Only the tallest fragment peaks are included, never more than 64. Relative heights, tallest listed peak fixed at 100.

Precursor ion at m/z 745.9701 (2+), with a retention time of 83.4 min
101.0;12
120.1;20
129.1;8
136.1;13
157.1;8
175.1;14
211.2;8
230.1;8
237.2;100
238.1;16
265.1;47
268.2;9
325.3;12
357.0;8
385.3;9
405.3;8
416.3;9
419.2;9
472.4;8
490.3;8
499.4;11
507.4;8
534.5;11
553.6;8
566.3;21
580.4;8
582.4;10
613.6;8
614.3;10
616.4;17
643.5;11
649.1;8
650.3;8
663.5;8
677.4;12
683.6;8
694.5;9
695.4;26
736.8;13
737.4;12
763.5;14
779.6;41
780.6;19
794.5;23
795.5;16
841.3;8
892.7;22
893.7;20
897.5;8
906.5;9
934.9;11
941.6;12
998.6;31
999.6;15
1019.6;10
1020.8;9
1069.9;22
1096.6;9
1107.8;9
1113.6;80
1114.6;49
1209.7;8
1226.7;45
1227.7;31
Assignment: QTLQQLPPILLVK
Match confidence: very strong, 99%
Other contenders: none
Formula: C70H123N17O18; Precursor error: +1.6 ppm; Explained intensity: 19%; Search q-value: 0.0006; Protein: Formin FRM2 (FRM2, A0A125YM16); Organism: Toxoplasma gondii; Measured neutral mass: 1489.926 Da; Order not fixed by the main ion series: Q1-T2, L3-Q5, L10-K13
Peak identities: y(4) = 472.4; y(7) = 779.6; y(8) = 892.7; b(2) = 230.1; b(8) = 906.5; b(9) = 1019.6; y(1)-H2O = 129.1; b(3)-H2O = 325.3; b(5)-NH3 = 582.4; b(6)-H2O = 694.5; b(6)-NH3 = 695.4; a(1) = 101.0; prec-H2O 2+ = 736.8; y(7) isotope = 780.6

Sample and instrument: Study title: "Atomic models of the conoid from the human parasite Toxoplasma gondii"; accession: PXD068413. The sample was sourced from Toxoplasma gondii. Peptides were generated by digestion with trypsin. Spectrometer: Orbitrap Eclipse. Fragments were measured at unit resolution, so match them within 0.5 m/z.